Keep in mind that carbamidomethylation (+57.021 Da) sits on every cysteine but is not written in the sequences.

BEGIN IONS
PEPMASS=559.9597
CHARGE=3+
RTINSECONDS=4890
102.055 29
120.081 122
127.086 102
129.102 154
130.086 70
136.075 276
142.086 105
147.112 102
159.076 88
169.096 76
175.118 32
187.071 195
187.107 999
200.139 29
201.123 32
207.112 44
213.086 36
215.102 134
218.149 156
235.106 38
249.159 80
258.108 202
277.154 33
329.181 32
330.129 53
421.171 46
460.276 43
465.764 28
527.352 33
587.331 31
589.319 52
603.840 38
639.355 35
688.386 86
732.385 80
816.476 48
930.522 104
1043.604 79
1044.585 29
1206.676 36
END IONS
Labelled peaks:
147.112,y1
218.149,y2
460.276,y4
589.319,y5
688.386,y6
816.476,y7
930.522,y8
465.764,y8^2
1043.604,y9
1206.676,y10
603.840,y10^2
639.355,y11^2
732.385,y13^2
215.102,b2
330.129,b3
129.102,y1-H2O
130.086,y1-NH3
200.139,y2-H2O
201.123,y2-NH3
329.181,y3-H2O
187.107,a2
159.076,internal DA-CO
187.071,internal DA
207.112,internal AY-CO
235.106,internal AY
249.159,internal YL-CO
258.108,internal DAA
277.154,internal YL
421.171,internal DAAY
102.055,imm. E
136.075,imm. Y
ID: DVDAAYLNKVELEAK
Posterior probability: 0.99
Other contenders: nothing close
Elemental formula: C74H120N18O26
Precursor mass error: -2.9 ppm
Bonds covered: 12 of 14
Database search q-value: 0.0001
Protein match: Keratin, type II cytoskeletal 4 (KRT4, P19013)
Organism: Homo sapiens
Order not shown by the fragments: D1-V2, L12-E13

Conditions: The study covers Mycobacterium tuberculosis and Homo sapiens. Digest: trypsin. Setup: Q Exactive, HCD.